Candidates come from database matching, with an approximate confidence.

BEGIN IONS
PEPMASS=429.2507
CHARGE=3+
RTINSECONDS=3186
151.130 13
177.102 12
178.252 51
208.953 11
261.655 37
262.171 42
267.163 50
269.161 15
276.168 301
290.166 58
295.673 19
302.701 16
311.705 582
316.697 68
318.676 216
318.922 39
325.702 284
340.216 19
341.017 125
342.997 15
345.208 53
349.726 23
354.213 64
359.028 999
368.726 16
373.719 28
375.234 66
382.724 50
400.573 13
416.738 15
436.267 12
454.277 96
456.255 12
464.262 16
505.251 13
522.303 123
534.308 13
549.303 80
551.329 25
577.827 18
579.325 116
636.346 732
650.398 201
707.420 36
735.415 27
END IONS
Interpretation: SPRLPVGGFRSL (prob. 0.99)
Modifications: none
Calculated mass: 1284.7303 Da
Precursor error: +0.0 ppm
Intensity explained: 56%
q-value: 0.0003
Taxon: Homo sapiens
Order not shown by the fragments: S1-L4
Peak labels: 261.655 (y4++), 267.163 (b5-H2O++), 276.168 (b5++), 290.166 (y5++), 316.697 (b6-H2O++), 318.676 (y6++), 325.702 (b6++), 345.208 (b7-H2O++), 354.213 (b7++), 373.719 (b8-H2O++), 375.234 (y3+), 382.724 (b8++), 416.738 (y8++), 436.267 (b4-H2O+), 454.277 (b4+), 456.255 (b9++), 522.303 (y4+), 534.308 (b10++), 551.329 (b5+), 577.827 (b11++), 579.325 (y5+), 636.346 (y6+), 650.398 (b6+), 707.420 (b7+), 735.415 (y7+)

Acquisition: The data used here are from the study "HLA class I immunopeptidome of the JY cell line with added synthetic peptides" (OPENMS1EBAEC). The biological material was derived from Homo sapiens. Recorded for this sample: strain: JY cell line. Protease digestion: not performed. The fragments were produced by CID.